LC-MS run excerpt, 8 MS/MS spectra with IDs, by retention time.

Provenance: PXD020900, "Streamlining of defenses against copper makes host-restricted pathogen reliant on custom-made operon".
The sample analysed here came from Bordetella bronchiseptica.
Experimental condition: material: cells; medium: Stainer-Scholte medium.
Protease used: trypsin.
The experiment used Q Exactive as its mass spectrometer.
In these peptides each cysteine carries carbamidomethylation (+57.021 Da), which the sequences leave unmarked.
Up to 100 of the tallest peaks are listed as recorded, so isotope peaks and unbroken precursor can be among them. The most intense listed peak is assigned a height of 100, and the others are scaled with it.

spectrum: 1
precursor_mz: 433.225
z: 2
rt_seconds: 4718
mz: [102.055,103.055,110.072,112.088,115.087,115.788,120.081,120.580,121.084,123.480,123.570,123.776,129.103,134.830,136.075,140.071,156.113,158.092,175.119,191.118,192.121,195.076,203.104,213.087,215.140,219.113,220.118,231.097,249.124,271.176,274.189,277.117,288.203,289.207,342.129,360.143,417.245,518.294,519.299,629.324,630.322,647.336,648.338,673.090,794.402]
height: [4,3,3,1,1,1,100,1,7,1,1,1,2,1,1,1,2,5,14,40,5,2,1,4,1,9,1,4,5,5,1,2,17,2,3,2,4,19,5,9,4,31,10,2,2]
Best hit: AFETELR
Match confidence: confident
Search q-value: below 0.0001; Protein: oxoglutarate dehydrogenase (succinyl-transferring) (sucA, A0ABR4RIU2); Protein's organism: Bordetella bronchiseptica
Identified fragments: imm. E (102.055), imm. R-NH3 (112.088), imm. F (120.081), imm. F isotope (121.084), y1-NH3+ (158.092), y1+ (175.119), a2+ (191.118), a2+ isotope (192.121), internal-ET-CO (203.104), internal-ET-H2O (213.087), b2+ (219.113), b2+ isotope (220.118), internal-ET (231.097), internal-FE-CO (249.124), y2-NH3+ (271.176), internal-FE (277.117), y2+ (288.203), y2+ isotope (289.207), internal-ETE-H2O (342.129), internal-ETE (360.143), y3+ (417.245), y4+ (518.294), y4+ isotope (519.299), y5-H2O+ (629.324), y5-H2O+ isotope (630.322), y5+ (647.336), y5+ isotope (648.338), y6+ (794.402)

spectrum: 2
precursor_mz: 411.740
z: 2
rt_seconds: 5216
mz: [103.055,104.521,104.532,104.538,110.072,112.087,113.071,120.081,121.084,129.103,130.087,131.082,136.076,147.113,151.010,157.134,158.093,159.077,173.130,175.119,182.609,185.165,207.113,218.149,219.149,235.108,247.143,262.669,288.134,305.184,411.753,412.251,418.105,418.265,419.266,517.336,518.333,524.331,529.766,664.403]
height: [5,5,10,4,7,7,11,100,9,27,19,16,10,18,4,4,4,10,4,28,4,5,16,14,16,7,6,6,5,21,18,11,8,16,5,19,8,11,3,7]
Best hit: ASFVLSAK
Match confidence: confident
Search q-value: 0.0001; Protein: DNA topoisomerase 4 subunit B (parE, A0ABR4RBA3); Protein's organism: Bordetella bronchiseptica
Identified fragments: imm. F (120.081), imm. F isotope (121.084), y1-H2O+ (129.103), y1-NH3+ (130.087), a2+ (131.082), y1+ (147.113), b2+ (159.077), internal-SF-CO (207.113), y2+ (218.149), internal-FV-CO (219.149), internal-SF (235.108), internal-FV (247.143), b3-H2O+ (288.134), y3+ (305.184), y4+ (418.265), y4+ isotope (419.266), y5+ (517.336), y6+ (664.403)

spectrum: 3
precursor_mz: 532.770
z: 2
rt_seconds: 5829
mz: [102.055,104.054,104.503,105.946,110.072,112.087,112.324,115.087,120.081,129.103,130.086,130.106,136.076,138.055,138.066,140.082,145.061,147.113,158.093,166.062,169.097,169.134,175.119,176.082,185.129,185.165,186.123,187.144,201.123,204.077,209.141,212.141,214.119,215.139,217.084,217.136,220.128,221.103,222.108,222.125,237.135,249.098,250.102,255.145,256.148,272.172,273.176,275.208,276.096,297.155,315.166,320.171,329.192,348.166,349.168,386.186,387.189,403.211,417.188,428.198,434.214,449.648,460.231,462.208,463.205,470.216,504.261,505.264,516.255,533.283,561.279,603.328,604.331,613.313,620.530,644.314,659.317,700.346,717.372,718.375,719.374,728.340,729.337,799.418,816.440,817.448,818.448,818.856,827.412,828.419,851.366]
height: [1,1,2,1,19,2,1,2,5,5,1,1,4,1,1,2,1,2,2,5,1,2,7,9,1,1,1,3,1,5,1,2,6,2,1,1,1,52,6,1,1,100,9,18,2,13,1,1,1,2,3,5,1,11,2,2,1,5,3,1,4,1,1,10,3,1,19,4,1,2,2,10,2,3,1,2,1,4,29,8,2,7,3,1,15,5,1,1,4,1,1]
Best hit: [Gln->pyro-Glu]-QHVNVTMPR
Match confidence: confident
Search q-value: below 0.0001; Protein: Branched-chain-amino-acid aminotransferase (ilvE, A0ABR4RBG7); Protein's organism: Bordetella bronchiseptica
Identified fragments: imm. M (104.054), imm. H (110.072), imm. R-NH3 (112.087), y1-NH3+ (158.093), y1+ (175.119), internal-VN-CO (186.123), internal-VT (201.123), internal-HV-CO (209.141), internal-VN (214.119), a2+ (221.103), a2+ isotope (222.108), internal-HV (237.135), b2+ (249.098), b2+ isotope (250.102), y2-NH3+ (255.145), y2-NH3+ isotope (256.148), y2+ (272.172), y2+ isotope (273.176), internal-NVT-H2O (297.155), internal-NVT (315.166), a3+ (320.171), b3+ (348.166), b3+ isotope (349.168), y3-NH3+ (386.186), y3-NH3+ isotope (387.189), y3+ (403.211), a4+ (434.214), b4+ (462.208), y4+ (504.261), y4+ isotope (505.264), a5+ (533.283), b5+ (561.279), y5+ (603.328), y5+ isotope (604.331), b6-H2O+ (644.314), y6-NH3+ (700.346), y6+ (717.372), y6+ isotope (718.375), y6+ 2nd isotope (719.374), y7-NH3+ (799.418), y7+ (816.440), y7+ isotope (817.448), y7+ 2nd isotope (818.448)

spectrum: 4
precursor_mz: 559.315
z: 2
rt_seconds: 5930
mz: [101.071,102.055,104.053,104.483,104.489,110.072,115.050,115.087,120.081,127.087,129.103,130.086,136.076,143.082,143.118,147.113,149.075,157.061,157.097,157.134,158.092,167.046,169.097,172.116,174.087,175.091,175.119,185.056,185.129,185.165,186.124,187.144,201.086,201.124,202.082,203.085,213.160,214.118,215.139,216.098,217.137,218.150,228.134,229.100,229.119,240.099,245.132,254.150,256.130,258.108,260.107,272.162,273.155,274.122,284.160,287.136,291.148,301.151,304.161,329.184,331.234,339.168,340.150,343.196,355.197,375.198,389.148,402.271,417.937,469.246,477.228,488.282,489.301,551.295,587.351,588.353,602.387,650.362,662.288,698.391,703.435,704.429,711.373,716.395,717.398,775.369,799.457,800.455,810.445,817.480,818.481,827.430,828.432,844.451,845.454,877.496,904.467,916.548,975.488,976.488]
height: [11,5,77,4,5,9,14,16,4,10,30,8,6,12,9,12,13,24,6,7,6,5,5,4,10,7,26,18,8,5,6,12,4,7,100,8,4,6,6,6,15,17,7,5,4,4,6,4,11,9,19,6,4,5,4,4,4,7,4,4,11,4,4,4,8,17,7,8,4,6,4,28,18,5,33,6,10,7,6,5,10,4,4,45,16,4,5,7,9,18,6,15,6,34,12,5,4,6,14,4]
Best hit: SNVNTLSALAK
Match confidence: confident
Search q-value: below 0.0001; Protein: Phosphoglycerate kinase (pgk, Q7WMK9); Protein's organism: Bordetella bronchiseptica
Identified fragments: y1-H2O+ (129.103), y1-NH3+ (130.086), y1+ (147.113), a2+ (174.087), b2-NH3+ (185.056), y2-NH3+ (201.124), b2+ (202.082), b2+ isotope (203.085), y2+ (218.150), internal-LSA-H2O (254.150), internal-LSA (272.162), a3+ (273.155), b3+ (301.151), internal-NTL (329.184), y3+ (331.234), internal-SALA (343.196), y4+ (402.271), y5+ (489.301), y6+ (602.387), y7+ (703.435), y8-NH3+ (800.455), y8+ (817.480), y8+ isotope (818.481), y9+ (916.548)
Further peaks fit a co-eluting peptide: AAMQEVLAER (2+), giving b2+ (143.082), y1+ (175.119), b3+ (274.122), y2+ (304.161), y3+ (375.198), y4+ (488.282), y5+ (587.351), y6+ (716.395), y7+ (844.451), y8+ (975.488)

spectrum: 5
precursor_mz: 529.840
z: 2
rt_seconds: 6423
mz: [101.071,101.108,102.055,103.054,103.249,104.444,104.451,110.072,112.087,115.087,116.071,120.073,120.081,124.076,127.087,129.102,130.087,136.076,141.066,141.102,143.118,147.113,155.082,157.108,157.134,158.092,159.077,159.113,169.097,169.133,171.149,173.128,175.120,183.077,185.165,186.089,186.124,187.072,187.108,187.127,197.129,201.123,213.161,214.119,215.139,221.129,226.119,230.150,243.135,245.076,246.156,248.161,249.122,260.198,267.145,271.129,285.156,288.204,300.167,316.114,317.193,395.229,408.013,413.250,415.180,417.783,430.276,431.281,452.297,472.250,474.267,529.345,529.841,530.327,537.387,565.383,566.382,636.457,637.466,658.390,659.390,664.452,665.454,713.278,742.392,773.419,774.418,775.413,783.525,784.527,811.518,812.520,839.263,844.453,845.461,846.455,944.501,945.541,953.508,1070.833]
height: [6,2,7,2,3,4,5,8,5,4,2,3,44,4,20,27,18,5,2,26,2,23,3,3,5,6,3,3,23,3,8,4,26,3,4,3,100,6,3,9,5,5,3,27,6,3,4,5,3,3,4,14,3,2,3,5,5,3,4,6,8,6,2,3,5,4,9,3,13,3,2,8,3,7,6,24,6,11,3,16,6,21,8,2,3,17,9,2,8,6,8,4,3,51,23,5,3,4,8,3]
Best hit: RVPVIVFTK
Match confidence: confident
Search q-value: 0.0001; Protein: Uroporphyrinogen decarboxylase (hemE, Q7WEN2); Protein's organism: Bordetella bronchiseptica
Identified fragments: imm. K (101.108), imm. R-NH3 (112.087), imm. F (120.081), y1-H2O+ (129.102), y1-NH3+ (130.087), y1+ (147.113), y2-H2O+ (230.150), y2+ (248.161), y3+ (395.229), b4+ (452.297), precursor++ (529.841), a5+ (537.387), b5+ (565.383), b5+ isotope (566.382), a6+ (636.457), a6+ isotope (637.466), b6+ (664.452), b6+ isotope (665.454), a7+ (783.525), a7+ isotope (784.527), b7+ (811.518), b7+ isotope (812.520)
Further peaks fit a co-eluting peptide: NVADEVIAAR (2+), giving y1+ (175.120), b2+ (214.119), y2+ (246.156), b3+ (285.156), y3+ (317.193), y4+ (430.276), y5+ (529.345), y6+ (658.390), y7+ (773.419), y8+ (844.453)

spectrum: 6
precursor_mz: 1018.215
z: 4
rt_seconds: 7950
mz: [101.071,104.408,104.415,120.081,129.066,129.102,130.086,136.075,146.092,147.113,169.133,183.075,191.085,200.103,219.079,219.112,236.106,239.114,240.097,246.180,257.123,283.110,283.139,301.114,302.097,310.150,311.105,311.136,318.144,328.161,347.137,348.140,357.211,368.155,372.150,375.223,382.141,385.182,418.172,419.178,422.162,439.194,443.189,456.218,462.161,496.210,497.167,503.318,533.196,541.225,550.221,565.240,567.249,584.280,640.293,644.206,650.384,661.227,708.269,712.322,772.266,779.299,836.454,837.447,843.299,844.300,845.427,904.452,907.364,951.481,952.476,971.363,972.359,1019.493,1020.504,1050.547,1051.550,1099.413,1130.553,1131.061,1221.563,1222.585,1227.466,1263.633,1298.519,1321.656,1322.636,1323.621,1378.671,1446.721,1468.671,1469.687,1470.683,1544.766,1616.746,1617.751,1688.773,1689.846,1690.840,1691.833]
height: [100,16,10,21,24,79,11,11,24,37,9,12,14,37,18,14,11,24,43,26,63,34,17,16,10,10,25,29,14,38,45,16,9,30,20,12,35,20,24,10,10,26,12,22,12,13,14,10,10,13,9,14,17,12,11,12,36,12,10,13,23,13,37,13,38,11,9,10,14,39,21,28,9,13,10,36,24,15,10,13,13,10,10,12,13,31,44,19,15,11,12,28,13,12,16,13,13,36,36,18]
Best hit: M[Oxidation]YADM[Oxidation]QAQQQAQQQQAADNAKPVDDNVVDADFKEVK
Match confidence: confident
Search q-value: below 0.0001; Protein: Chaperone protein DnaK (dnaK, Q7WGI4); Protein's organism: Bordetella bronchiseptica
Identified fragments: imm. Q (101.071), imm. F (120.081), y1-H2O+ (129.102), y1-NH3+ (130.086), imm. Y (136.075), y1+ (147.113), y2+ (246.180), a2+ (283.110), internal-ADN (301.114), internal-DAD (302.097), b2+ (311.105), b3-CH4SO+ (318.144), internal-QAQ (328.161), internal-M[Oxidation]QA (347.137), internal-M[Oxidation]QA isotope (348.140), y3-H2O+ (357.211), internal-AADN (372.150), y3+ (375.223), b3+ (382.141), internal-QQQ (385.182), internal-QAQQ (456.218), internal-ADM[Oxidation]Q (462.161), b4+ (497.167), y4+ (503.318), internal-PVDDN (541.225), internal-PVDDNV (640.293), b5+ (644.206), y5+ (650.384), b6-CH4SO+ (708.269), b6+ (772.266), b7-CH4SO+ (779.299), y7+ (836.454), b7+ (843.299), b7+ isotope (844.300), y15++ (845.427), b8-CH4SO+ (907.364), y8+ (951.481), y8+ isotope (952.476), b8+ (971.363), b8+ isotope (972.359), y9+ (1050.547), y9+ isotope (1051.550), b9+ (1099.413), y21++ (1130.553), y21++ isotope (1131.061), b10+ (1227.466), y11+ (1263.633), b11+ (1298.519), y24++ (1322.636), y12+ (1378.671), y15+ (1689.846), y15+ isotope (1690.840), y15+ 2nd isotope (1691.833)

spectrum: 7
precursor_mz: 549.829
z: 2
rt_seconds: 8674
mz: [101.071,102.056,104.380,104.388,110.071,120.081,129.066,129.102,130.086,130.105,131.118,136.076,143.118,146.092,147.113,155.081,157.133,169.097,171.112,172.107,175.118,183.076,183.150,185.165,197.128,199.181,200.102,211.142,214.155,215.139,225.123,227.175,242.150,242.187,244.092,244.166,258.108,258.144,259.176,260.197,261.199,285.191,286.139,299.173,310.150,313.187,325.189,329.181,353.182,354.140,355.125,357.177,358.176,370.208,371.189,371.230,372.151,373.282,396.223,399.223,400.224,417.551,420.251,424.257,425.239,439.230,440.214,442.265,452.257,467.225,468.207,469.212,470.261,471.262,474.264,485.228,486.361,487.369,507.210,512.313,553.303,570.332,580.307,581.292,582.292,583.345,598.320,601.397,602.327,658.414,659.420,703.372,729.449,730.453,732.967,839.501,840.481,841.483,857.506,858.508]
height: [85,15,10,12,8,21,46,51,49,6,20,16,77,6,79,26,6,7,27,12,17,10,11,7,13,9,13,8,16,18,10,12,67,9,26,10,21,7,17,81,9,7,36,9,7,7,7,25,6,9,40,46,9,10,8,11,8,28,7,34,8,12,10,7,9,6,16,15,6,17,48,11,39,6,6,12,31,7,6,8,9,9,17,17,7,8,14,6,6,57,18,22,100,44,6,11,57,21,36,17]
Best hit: AGIQAGDLIIK
Match confidence: confident
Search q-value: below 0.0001; Protein: Peptidase, S41 family (L490_0031, A0ABR4R8C3); Protein's organism: Bordetella bronchiseptica
Identified fragments: a2+ (101.071), b2+ (129.066), y1-H2O+ (129.102), y1-NH3+ (130.086), y1-H2O+ isotope (130.105), internal-GI-CO (143.118), y1+ (147.113), internal-GI (171.112), internal-QA-CO (172.107), internal-LI-CO (199.181), internal-QA (200.102), a3+ (214.155), internal-LI (227.175), b3+ (242.150), y2-H2O+ (242.187), internal-AGD (244.092), y2+ (260.197), y2+ isotope (261.199), internal-GDL (286.139), internal-GIQ (299.173), internal-IQA (313.187), b4-NH3+ (353.182), internal-AGDL (357.177), b4+ (370.208), internal-QAGD (372.151), y3+ (373.282), internal-GDLI (399.223), internal-GDLI isotope (400.224), y8-H2O++ (420.251), y4+ (486.361), y4+ isotope (487.369), y5+ (601.397), y6+ (658.414), y6+ isotope (659.420), y7+ (729.449), y7+ isotope (730.453), y8-H2O+ (839.501), y8-NH3+ (840.481), y8-NH3+ isotope (841.483), y8+ (857.506), y8+ isotope (858.508)

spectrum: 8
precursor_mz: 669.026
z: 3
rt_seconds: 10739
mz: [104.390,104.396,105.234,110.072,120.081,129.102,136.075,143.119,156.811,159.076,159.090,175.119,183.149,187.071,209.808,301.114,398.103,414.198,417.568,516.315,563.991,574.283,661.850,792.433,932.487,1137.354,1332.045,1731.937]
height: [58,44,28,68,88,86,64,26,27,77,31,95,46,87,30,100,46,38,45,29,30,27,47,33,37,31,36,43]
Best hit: DANLVGLPVGHLFGTHTTR
Match confidence: probable
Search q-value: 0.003; Protein: LysR substrate-binding domain protein (L490_3507, A0ABR4RK61); Protein's organism: Bordetella bronchiseptica
Identified fragments: imm. H (110.072), imm. F (120.081), a2+ (159.076), y1+ (175.119), b2+ (187.071), b3+ (301.114), b4+ (414.198), y12++ (661.850), y8+ (932.487)